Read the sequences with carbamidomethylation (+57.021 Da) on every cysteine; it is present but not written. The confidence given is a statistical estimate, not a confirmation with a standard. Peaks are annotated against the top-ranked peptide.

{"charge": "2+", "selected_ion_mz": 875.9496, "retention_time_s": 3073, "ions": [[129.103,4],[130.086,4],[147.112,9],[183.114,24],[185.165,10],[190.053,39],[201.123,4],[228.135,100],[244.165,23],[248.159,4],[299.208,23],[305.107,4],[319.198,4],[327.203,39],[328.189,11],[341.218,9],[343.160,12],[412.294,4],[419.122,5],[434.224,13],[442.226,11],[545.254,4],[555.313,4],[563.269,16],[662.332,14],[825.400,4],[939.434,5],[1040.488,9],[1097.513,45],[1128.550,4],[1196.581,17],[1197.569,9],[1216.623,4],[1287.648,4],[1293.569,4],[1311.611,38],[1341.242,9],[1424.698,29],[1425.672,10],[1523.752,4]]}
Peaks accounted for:
y1+ +K	147.112
y2+ +T	248.159
y3+ +A	319.198
y4+ +D	434.224
y5+ +E	563.269
y6+ +V	662.332
y7+ +Y	825.400
y8+ +N	939.434
y9+ +T	1040.488
y10+ +G	1097.513
y11+ +V	1196.581
y12+ +D	1311.611
y13+ +I	1424.698
y14+ +V	1523.752
b3+ +GAV	228.135
b4+ +V	327.203
b6+ +ID	555.313
y1-H2O+	129.103
y1-NH3+	130.086
y5-H2O+	545.254
a4+	299.208
VID internal	328.189
Interpretation: GAVVIDVGTNYVEDATK
Match confidence: 99%
Matched intensity: 68%
Bond coverage: 14 of 16
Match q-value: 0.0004
Protein: C-1-tetrahydrofolate synthase, cytoplasmic (SMACR_06300, A0A8S9A023)
Position in protein: 435-451
Species: Sordaria macrospora

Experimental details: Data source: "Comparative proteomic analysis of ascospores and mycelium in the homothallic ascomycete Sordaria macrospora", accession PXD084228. The sample originates from Sordaria macrospora. Sample details: genotype: wild type; medium: SWG medium. Enzyme: trypsin. Acquired on Q Exactive HF with HCD.